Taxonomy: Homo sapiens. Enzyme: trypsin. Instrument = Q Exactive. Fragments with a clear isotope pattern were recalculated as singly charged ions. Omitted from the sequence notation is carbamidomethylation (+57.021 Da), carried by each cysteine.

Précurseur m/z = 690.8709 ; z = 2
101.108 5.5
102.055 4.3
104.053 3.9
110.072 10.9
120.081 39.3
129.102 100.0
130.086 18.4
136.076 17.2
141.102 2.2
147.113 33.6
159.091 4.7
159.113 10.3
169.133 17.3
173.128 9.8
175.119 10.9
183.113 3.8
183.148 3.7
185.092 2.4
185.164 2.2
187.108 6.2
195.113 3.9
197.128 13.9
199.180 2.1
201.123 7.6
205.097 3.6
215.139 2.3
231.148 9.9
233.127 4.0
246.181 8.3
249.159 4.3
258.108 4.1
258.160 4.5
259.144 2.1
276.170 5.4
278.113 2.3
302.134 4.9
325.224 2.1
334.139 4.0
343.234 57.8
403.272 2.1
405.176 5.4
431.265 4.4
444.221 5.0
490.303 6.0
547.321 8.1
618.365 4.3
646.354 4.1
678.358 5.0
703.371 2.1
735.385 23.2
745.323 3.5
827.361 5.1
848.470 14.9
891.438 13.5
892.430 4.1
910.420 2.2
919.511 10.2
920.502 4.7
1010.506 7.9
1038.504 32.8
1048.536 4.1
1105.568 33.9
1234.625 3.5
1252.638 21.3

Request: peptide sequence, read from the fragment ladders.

The precursor at m/z 690.8709, charge 2+, has a neutral mass of 1379.727 Da.

y series, C-terminal end first, starting from the mass of water plus a proton (19.018):
y1 147.113: +128.095 = K
y2 246.181: +99.068 = V
y3 343.234: +97.053 = P
y4 490.303: +147.069 = F
y5 547.321: +57.018 = G
y6 678.358: +131.037 = M
y7 735.385: +57.027 = G
y8 848.470: +113.085 = L/I
y9 919.511: +71.041 = A
y10 1048.536: +129.025 = E
y11 1105.568: +57.032 = G
y12 1252.638: +147.070 = F
Step from the last y ion to MH+: 128.10 = K

Stepping through the b ions from the N-terminus, beginning from a proton (1.007):
b2 276.170: +275.163 = a gap that could be F + K
b 646.354: +370.184 = unidentified residues
b 703.371: +57.017 = G
b 891.438: +188.067 = a gap that could be G + M, or S + T
b 1038.504: +147.066 = F
b 1234.625: +196.121 = a gap that could be P + V
Delta mass, final b ion to full peptide (MH+ minus water): 128.10 = K

Matched to KFGEAIGMGFPVK, 1379.727 Da calc. Caveat: nothing in these steps tells L from I.

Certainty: high
Explained peaks: 101.108 [a1] | 102.055 [imm E] | 104.053 [imm M] | 120.081 [imm F] | 129.102 [y1-H2O] | 130.086 [y1-NH3] | 147.113 [y1] | 169.133 [internal PV-CO] | 197.128 [internal PV] | 205.097 [internal FG] | 246.181 [y2] | 258.108 [internal GEA] | 258.160 [b2-H2O] | 259.144 [b2-NH3] | 276.170 [b2] | 325.224 [y3-H2O] | 334.139 [internal FGE] | 343.234 [y3] | 405.176 [internal FGEA] | 444.221 [b4-H2O] | 490.303 [y4] | 547.321 [y5] | 646.354 [b6] | 678.358 [y6] | 703.371 [b7] | 735.385 [y7] | 848.470 [y8] | 891.438 [b9] | 919.511 [y9] | 1010.506 [a10] | 1038.504 [b10] | 1048.536 [y10] | 1105.568 [y11] | 1234.625 [b12] | 1252.638 [y12]